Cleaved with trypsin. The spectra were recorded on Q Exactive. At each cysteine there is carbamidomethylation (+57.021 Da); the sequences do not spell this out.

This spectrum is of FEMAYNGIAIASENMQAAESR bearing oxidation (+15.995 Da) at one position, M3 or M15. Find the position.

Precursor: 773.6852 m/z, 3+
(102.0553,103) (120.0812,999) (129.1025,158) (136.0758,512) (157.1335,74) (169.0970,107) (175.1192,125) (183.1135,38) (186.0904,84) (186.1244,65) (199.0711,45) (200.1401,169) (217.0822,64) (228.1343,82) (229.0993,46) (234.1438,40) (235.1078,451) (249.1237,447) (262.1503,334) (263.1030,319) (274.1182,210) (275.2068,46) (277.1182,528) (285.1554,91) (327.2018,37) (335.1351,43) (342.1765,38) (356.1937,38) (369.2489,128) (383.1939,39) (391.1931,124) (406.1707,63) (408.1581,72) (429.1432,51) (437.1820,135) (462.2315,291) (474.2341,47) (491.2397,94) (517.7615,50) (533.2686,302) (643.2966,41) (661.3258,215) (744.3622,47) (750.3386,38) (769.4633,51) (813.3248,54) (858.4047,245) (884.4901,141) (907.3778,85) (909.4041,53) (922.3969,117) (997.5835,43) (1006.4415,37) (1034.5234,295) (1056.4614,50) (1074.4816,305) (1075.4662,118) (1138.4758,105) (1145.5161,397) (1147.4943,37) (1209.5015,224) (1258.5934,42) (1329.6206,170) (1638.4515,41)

For y8 at 922.3969, y10 at 1138.4758 and y11 at 1209.5015, M15 gives a match and placement on M3 gives none. The site turns out to be M15: FEMAYNGIAIASENM[+15.9949]QAAESR.

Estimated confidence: confident, 99%
Peak labels: 102.0553 is immonium E, 120.0812 is immonium F, 136.0758 is immonium Y, 175.1192 is y1, 199.0711 is int. SE-H2O, 217.0822 is int. SE, 235.1078 is int. AY, 249.1237 is a2, 262.1503 is y2, 277.1182 is b2, 285.1554 is int. NGI, 335.1351 is int. YNG, 356.1937 is int. NGIA, 369.2489 is int. IAIA, 391.1931 is y3, 406.1707 is int. AYNG, 408.1581 is b3, 462.2315 is y4, 533.2686 is y5, 661.3258 is y6, 744.3622 is y7-CH4SO, 813.3248 is b7, 858.4047 is y8-CH4SO, 922.3969 is y8, 1074.4816 is y10-CH4SO, 1138.4758 is y10, 1145.5161 is y11-CH4SO, 1209.5015 is y11, 1258.5934 is y12-CH4SO